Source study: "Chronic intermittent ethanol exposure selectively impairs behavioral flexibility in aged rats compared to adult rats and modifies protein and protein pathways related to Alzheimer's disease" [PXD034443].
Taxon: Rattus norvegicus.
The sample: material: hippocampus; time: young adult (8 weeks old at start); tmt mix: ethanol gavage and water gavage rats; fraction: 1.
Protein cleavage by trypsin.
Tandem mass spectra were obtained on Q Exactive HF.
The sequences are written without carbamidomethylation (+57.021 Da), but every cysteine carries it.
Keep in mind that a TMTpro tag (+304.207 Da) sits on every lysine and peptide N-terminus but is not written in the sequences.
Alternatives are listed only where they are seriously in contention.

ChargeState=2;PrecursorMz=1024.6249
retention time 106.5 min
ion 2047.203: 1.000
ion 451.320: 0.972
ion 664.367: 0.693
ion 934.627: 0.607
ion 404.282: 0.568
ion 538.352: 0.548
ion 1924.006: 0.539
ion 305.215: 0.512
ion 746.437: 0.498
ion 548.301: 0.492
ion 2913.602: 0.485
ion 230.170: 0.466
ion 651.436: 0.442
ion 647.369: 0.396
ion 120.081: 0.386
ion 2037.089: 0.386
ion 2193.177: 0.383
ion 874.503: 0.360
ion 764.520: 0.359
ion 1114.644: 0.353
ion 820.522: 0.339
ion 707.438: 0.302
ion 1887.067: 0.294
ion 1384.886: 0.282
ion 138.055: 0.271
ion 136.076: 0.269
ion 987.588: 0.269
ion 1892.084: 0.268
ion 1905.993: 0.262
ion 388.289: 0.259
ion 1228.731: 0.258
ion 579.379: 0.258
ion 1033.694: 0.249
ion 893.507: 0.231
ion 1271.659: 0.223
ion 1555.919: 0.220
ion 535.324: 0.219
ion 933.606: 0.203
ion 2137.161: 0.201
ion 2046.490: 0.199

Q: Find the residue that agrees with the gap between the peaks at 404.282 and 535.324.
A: Between the peaks lies a gap of 131.042, matching methionine (M), for which the residue mass is 131.040.

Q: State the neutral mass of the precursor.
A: 2047.235 Da; that is (m/z − 1.00728) times 2.

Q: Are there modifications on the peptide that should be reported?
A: Negative.

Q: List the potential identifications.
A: VMEPILQILQQK
Reliability: 99%
Lower-ranked matches: nothing close

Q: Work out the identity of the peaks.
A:
  451.320 y1
  579.379 y2
  707.438 y3
  820.522 y4
  933.606 y5
  1384.886 y9
  404.282 b1
  535.324 b2
  664.367 b3
  874.503 b5
  987.588 b6
  1228.731 b8
  305.215 whole tag

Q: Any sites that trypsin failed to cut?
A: None present.